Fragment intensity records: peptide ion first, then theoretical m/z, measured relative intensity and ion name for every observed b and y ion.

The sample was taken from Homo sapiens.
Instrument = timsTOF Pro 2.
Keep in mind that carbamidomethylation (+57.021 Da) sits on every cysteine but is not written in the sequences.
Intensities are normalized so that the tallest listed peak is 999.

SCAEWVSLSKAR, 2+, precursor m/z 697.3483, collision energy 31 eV
319.107	620	b3
448.150	612	b4
461.283	568	y4
634.229	226	b5
661.399	383	y6
733.297	540	b6
760.468	999	y7
820.329	633	b7
933.413	528	b8
946.547	475	y8
1075.589	145	y9
1219.578	334	b11

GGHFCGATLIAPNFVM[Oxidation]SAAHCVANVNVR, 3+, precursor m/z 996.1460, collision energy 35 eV
672.379	875	y6
687.267	947	b7
771.447	470	y7
788.314	575	b8
901.398	751	b9
986.978	895	y18(2+)
1014.483	588	b10
1043.520	673	y19(2+)
1085.520	666	b11
1158.030	810	b22(2+)
1214.615	999	y23(2+)
1300.104	575	b25(2+)

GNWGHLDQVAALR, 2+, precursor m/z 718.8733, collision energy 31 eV
358.151	856	b3
359.240	737	y3
415.172	493	b4
529.346	824	y5
552.231	568	b5
657.404	830	y6
665.315	999	b6
772.431	787	y7
780.342	562	b7
885.515	861	y8
908.401	687	b8
1007.469	568	b9
1022.574	699	y9
1078.506	281	b10

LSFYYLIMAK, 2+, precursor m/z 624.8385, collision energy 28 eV
201.123	701	b2
349.190	999	y3
462.274	466	y4
511.255	410	b4
575.359	859	y5
674.318	393	b5
738.422	449	y6
900.487	471	b7
901.485	763	y7
1048.554	533	y8
1135.586	382	y9

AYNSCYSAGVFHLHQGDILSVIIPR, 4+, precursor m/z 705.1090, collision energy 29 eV
235.108	430	b2
272.172	615	y2
349.151	364	b3
385.256	263	y3
498.340	594	y4
596.213	456	b5
597.408	702	y5
674.391	485	y12(2+)
684.440	627	y6
759.277	685	b6
797.524	489	y7
872.996	552	y15(2+)
954.410	999	b17(2+)
986.560	339	y18(2+)
1010.952	769	b18(2+)
1030.076	740	y19(2+)
1082.657	84	y10
1111.010	234	b20(2+)
1111.608	401	y20(2+)
1191.623	418	y21(2+)

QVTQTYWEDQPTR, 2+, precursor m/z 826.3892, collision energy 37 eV
228.134	639	b2
329.182	353	b3
373.219	512	y3
501.278	682	y4
558.288	396	b5
616.305	165	y5
745.348	707	y6
931.427	999	y7
1094.490	512	y8
1195.538	323	y9
1323.596	372	y10
1424.644	152	y11

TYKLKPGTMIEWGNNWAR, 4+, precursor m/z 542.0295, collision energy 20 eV
359.175	755	y6(2+)
432.235	702	y3
445.261	999	b8(2+)
506.297	615	b4
510.781	633	b9(2+)
546.278	358	y4
631.844	537	b11(2+)
660.321	563	y5
717.343	105	y6
753.395	873	b13(2+)
810.416	720	b14(2+)
867.438	545	b15(2+)
903.422	580	y7
1020.555	331	b9

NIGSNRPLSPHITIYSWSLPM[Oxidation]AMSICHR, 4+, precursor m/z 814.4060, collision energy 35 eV
312.178	251	y2
472.209	396	y3
559.749	999	y9(2+)
585.293	243	y4
587.310	730	b11(2+)
616.291	318	y10(2+)
643.852	437	b12(2+)
672.325	171	y5
694.376	380	b13(2+)
750.918	411	b14(2+)
752.846	365	y12(2+)
796.363	360	y13(2+)
803.365	254	y6
832.449	502	b15(2+)
874.402	256	y7
875.965	342	b16(2+)
877.894	419	y14(2+)
934.436	220	y15(2+)
939.501	248	b9
969.005	285	b17(2+)
984.960	339	y16(2+)
1012.521	318	b18(2+)
1021.438	313	y8
1069.063	435	b19(2+)
1118.490	399	y9
1191.107	160	b21(2+)
1202.074	347	y20(2+)
1226.626	334	b22(2+)

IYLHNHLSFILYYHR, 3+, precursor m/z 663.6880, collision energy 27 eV
312.178	448	y2
376.198	710	y5(2+)
446.245	967	b7(2+)
475.241	475	y3
489.761	999	b8(2+)
549.790	529	y8(2+)
563.296	497	b9(2+)
606.332	651	y9(2+)
619.838	466	b10(2+)
638.305	705	y4
641.341	542	b5
676.380	660	b11(2+)
731.883	511	y11(2+)
751.389	746	y5
757.911	841	b12(2+)
778.399	81	b6
800.413	737	y12(2+)
856.955	570	y13(2+)
864.473	728	y6
891.484	325	b7
907.972	439	b14(2+)
938.486	899	y14(2+)
978.516	167	b8
1011.541	479	y7
1098.573	452	y8
1125.584	230	b9
1211.657	515	y9
1238.668	633	b10

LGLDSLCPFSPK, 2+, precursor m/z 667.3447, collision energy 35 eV
244.166	489	y2
284.197	291	b3
399.224	999	b4
575.319	368	y5
599.340	626	b6
735.349	329	y6
759.371	187	b7
848.433	115	y7
935.466	241	y8
1050.492	500	y9
1090.524	187	b10
1163.577	181	y10
1220.598	132	y11